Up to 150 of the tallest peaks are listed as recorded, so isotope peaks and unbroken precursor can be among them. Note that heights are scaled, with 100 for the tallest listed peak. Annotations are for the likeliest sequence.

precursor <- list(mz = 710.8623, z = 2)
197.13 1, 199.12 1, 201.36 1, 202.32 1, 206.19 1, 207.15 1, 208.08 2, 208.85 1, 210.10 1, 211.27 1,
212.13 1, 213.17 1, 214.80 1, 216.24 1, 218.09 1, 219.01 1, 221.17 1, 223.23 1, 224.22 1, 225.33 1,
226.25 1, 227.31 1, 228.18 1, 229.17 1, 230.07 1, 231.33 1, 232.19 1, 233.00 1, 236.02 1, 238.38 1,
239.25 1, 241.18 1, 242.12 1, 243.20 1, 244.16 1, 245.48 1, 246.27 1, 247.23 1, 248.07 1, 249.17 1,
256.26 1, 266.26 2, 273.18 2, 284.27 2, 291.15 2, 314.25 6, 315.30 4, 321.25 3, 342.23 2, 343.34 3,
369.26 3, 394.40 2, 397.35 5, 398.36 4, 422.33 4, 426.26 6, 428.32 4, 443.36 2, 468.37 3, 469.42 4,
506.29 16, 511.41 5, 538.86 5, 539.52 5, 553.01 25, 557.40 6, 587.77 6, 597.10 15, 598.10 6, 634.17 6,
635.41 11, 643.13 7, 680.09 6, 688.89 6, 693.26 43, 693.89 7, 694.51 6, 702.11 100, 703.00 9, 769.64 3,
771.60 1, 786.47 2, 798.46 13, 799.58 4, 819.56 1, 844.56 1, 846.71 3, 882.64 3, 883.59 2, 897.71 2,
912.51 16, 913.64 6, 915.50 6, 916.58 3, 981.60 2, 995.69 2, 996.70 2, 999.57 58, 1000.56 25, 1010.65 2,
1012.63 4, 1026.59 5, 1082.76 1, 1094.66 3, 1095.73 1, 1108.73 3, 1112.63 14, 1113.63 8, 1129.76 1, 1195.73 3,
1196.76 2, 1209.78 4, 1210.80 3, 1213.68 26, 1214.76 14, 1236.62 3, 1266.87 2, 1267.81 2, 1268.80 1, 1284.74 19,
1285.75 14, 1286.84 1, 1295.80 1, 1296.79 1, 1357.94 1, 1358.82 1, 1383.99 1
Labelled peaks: 506.29 -> y4, 635.41 -> y5, 798.46 -> y6, 912.51 -> y7, 999.57 -> y8, 1112.63 -> y9, 1213.68 -> y10, 1284.74 -> y11, 422.33 -> b4, 915.50 -> b8, 1236.62 -> b11, 1094.66 -> y9-H2O, 1195.73 -> y10-H2O, 394.40 -> a4, 702.11 -> p-H2O++, 799.58 -> y6 iso1, 913.64 -> y7 iso1, 916.58 -> b8 iso1, 1000.56 -> y8 iso1, 1095.73 -> y9-H2O iso1, 1113.63 -> y9 iso1, 1196.76 -> y10-H2O iso1, 1214.76 -> y10 iso1, 1285.75 -> y11 iso1
Suggested sequence: K[Label:13C(6)15N(2)]ATISNYETGYR[Label:13C(6)15N(4)] [99%]
PTMs: a heavy SILAC label on K1 and a heavy SILAC label on R12
Chemical formula: C49[13C]12H95N11[15N]6O21
Monoisotopic mass: 1419.7113 Da
Precursor error: -0.9 ppm
Intensity explained: 55%
Backbone bonds with an ion: 9 of 11
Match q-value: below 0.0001

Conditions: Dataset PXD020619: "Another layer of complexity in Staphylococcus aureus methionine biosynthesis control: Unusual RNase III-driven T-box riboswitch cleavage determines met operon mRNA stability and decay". In terms of species, the sample is from Staphylococcus aureus subsp. aureus str. Newman. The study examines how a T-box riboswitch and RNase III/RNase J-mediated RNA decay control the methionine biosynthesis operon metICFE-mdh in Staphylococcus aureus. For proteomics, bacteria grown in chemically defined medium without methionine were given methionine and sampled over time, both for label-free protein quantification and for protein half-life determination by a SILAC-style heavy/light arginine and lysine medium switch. Sample conditions: strain: Newman; material: cells; medium: chemically defined medium without methionine; treatment: methionine addition after methionine deprivation; dose: 10 mM methionine. Digestion of the proteins employed trypsin. Expect fragment mass errors of up to 0.5 m/z.